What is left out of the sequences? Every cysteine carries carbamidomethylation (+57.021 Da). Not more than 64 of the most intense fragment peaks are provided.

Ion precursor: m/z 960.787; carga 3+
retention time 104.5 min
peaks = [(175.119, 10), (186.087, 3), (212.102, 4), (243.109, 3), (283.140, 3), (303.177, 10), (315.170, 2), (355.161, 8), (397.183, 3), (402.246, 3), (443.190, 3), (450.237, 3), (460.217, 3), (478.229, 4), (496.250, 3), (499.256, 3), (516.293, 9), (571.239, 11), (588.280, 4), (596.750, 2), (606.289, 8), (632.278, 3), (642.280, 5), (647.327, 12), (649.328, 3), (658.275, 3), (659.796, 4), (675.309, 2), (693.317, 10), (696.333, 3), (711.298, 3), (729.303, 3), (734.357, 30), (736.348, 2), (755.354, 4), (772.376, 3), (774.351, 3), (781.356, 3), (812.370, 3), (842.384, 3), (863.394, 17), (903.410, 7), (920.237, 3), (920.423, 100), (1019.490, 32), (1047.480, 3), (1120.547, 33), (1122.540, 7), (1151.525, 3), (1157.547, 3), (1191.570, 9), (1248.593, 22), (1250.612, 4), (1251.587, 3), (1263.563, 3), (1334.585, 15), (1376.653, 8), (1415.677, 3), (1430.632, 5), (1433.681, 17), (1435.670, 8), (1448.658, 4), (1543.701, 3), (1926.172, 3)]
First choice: GSLGYQSPEQTDAIGGAGATVGESMNVQR
Estimated probability: 99%
Modified residues: none
Elemental formula: C118H190N36O46S
Backbone bonds with an ion: 21 of 28
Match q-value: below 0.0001
Protein match: Alginate export domain-containing protein (Bd3348, Q6MI29)
Position in protein: 226-254
Precursor neutral mass: 2879.339 Da
Peak labels: y1 = 175.119 | internal-GGA = 186.087 | internal-GGAG = 243.109 | y2 = 303.177 | b4 = 315.170 | internal-PEQ = 355.161 | y3 = 402.246 | a5 = 450.237 | b5-18 = 460.217 | b5 = 478.229 | y4-17 = 499.256 | y4 = 516.293 | internal-PEQTD = 571.239 | b6-18 = 588.280 | b6 = 606.289 | y5 = 647.327 | b7-18 = 675.309 | b7 = 693.317 | y6 = 734.357 | y7 = 863.394 | y8-17 = 903.410 | y8 = 920.423 | y9 = 1019.490 | b10 = 1047.480 | y10 = 1120.547 | y11 = 1191.570 | y12 = 1248.593 | b12 = 1263.563 | b13 = 1334.585 | y14 = 1376.653 | y15-18 = 1415.677 | b14-17 = 1430.632 | y15 = 1433.681 | b16-18 = 1543.701

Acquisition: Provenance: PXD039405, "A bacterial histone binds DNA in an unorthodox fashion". The sample: organism: Bdellovibrio bacteriovorus; material: cells; extract: whole cell extract; method: Q Exactive, HCD, 120 min gradient. Proteins were proteolysed with trypsin. Ion dissociation was performed by HCD.